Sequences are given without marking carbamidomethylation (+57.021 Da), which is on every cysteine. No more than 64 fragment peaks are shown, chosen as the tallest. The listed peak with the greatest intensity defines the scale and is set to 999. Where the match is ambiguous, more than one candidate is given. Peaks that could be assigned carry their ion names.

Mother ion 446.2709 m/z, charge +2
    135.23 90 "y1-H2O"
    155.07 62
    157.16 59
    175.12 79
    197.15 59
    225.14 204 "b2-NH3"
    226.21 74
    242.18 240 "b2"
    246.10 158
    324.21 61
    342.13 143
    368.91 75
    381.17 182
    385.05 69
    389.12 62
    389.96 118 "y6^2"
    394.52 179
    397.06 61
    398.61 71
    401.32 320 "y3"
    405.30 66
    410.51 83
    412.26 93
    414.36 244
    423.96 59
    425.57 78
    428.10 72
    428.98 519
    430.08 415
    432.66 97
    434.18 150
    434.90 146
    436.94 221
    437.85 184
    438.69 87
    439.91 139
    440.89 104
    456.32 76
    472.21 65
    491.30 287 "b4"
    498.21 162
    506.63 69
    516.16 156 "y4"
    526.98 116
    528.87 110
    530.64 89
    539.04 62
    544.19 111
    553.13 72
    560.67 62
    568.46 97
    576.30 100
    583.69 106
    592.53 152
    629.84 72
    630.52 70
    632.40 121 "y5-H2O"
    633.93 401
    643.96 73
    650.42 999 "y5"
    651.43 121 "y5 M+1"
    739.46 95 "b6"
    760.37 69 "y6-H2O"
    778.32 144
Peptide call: IQK(+6)DTFK(+6)
Probability: 99%
Modifications: a heavy SILAC label on K3 and a heavy SILAC label on K7
Mass error: +0.9 ppm
Share of listed intensity explained: 31%
Backbone bonds with an ion: 5 of 6
From protein: Asporin (Aspn, Q99MQ4)
Species: Mus musculus
Order not shown by the fragments: T5-F6

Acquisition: Source organism: Mus musculus. Experimental condition: treatment: pulsed SILAC heavy lysine diet. The proteins were cleaved with trypsin. Fragmented by CID. Fragments were measured at unit resolution, so match them within 0.5 m/z.